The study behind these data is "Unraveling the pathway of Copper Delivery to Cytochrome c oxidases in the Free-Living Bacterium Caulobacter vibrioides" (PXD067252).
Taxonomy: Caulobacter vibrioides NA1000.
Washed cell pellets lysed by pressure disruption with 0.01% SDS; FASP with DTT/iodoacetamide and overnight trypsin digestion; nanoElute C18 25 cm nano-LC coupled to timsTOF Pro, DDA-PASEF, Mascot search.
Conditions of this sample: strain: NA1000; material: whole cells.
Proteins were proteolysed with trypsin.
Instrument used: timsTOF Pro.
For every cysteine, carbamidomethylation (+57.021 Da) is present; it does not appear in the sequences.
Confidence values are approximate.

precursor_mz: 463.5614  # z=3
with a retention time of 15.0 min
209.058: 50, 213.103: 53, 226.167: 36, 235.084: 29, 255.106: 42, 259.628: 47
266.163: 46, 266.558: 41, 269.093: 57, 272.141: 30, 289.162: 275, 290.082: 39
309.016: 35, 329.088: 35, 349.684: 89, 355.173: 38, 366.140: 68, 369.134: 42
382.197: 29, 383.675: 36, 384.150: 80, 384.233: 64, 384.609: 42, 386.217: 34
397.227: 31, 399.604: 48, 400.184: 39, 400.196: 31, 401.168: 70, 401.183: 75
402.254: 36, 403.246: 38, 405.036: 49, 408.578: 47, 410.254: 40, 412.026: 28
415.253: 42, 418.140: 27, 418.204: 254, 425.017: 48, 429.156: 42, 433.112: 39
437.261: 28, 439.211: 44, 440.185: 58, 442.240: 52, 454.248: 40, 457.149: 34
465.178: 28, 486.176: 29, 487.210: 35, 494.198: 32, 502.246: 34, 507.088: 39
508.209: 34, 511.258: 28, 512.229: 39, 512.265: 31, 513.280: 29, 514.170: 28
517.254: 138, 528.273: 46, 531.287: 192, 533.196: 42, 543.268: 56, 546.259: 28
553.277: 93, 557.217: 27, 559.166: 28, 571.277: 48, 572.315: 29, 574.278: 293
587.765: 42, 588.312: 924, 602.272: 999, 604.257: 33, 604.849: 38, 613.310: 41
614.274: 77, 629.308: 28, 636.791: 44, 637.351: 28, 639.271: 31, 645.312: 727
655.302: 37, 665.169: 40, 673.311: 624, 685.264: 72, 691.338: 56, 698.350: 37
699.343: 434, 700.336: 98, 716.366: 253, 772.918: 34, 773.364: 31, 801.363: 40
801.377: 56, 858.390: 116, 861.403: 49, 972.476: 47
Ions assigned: 289.162 = y2, 290.082 = int EC, 349.684 = y6-H2O++, 400.196 = y3-H2O, 401.183 = b7++, 418.140 = int ECGA, 418.204 = y3, 513.280 = y4-H2O, 531.287 = y4, 571.277 = y5-NH3, 574.278 = a5, 588.312 = y5, 602.272 = b5, 636.791 = y11-NH3++, 645.312 = y11++, 655.302 = b6-H2O, 673.311 = b6, 698.350 = y6-H2O, 699.343 = y6-NH3, 716.366 = y6, 801.363 = b7, 858.390 = b8
Peptide matches:
#1 VRECGAQGLENR (confidence 99%)
PTMs: only the fixed ones; Molecular formula: C54H93N21O20S; Calculated mass: 1387.6626 Da; Bond coverage: 7 of 11; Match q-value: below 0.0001; Species: Caulobacter vibrioides; Observed mass: 1387.662 Da